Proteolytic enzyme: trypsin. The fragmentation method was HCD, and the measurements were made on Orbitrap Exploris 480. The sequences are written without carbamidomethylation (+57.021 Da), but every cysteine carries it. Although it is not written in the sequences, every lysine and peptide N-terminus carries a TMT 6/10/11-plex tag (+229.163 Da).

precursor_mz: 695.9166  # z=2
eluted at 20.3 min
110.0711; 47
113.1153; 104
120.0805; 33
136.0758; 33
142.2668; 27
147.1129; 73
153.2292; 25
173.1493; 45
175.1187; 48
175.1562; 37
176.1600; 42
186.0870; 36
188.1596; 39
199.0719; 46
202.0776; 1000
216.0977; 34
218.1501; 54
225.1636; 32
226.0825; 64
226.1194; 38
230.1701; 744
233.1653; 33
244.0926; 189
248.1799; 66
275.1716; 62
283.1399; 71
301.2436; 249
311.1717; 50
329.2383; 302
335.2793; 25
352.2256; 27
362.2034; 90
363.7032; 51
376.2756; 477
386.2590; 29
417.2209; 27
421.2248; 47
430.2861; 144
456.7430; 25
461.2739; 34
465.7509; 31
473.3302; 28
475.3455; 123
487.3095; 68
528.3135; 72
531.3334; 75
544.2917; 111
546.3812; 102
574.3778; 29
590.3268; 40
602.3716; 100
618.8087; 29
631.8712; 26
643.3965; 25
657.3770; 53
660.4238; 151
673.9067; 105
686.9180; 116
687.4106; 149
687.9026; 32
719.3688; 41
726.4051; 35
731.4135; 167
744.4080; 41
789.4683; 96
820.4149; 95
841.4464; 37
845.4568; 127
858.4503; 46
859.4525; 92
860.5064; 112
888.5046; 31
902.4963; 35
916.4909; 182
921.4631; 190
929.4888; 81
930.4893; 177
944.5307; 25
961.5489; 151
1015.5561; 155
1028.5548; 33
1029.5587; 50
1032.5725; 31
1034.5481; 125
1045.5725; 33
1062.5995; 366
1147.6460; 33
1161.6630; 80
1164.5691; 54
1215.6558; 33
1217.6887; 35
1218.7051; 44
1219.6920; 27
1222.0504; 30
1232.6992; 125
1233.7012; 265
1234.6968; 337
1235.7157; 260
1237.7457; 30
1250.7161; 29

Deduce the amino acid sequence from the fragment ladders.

With a charge of 2+, the precursor at m/z 695.9166 amounts to 1389.819 Da as a neutral molecule.

y ladder from the C-terminus, baseline water + proton = 19.018:
y1 376.2756: +357.2578 = K(+229.16)
y2 475.3455: +99.0699 = V
y3 546.3812: +71.0357 = A
y4 660.4238: +114.0426 = N
y5 789.4683: +129.0445 = E
y6 860.5064: +71.0381 = A
y7 961.5489: +101.0425 = T
y8 1062.5995: +101.0506 = T
Step from the final y ion to the whole peptide (MH+): 328.23 = V with the terminal +229.16

b ions: N-terminus first, starting mass one proton (1.007):
b1 329.2383: +328.2310 = V with the terminal +229.16
b2 430.2861: +101.0478 = T
b3 531.3334: +101.0473 = T
b4 602.3716: +71.0382 = A
b5 731.4135: +129.0419 = E
b6 845.4568: +114.0433 = N
b7 916.4909: +71.0341 = A
b8 1015.5561: +99.0652 = V
Spacing between the final b ion and MH+ minus water: 357.26 = K(+229.16)

VTTAENAVK is the matched peptide, and its calculated mass is 1389.823 Da.

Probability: 99%
Marked peaks: 230.17 -> intact tag | 301.24 -> a1 | 329.24 -> b1 | 376.28 -> y1 | 430.29 -> b2 | 475.35 -> y2 | 531.33 -> b3 | 546.38 -> y3 | 574.38 -> a4 | 602.37 -> b4 | 643.40 -> y4-NH3 | 660.42 -> y4 | 686.92 -> p-H2O^2 | 687.41 -> p-NH3^2 | 731.41 -> b5 | 789.47 -> y5 | 845.46 -> b6 | 860.51 -> y6 | 888.50 -> a7 | 916.49 -> b7 | 944.53 -> y7-NH3 | 961.55 -> y7 | 1015.56 -> b8 | 1045.57 -> y8-NH3 | 1062.60 -> y8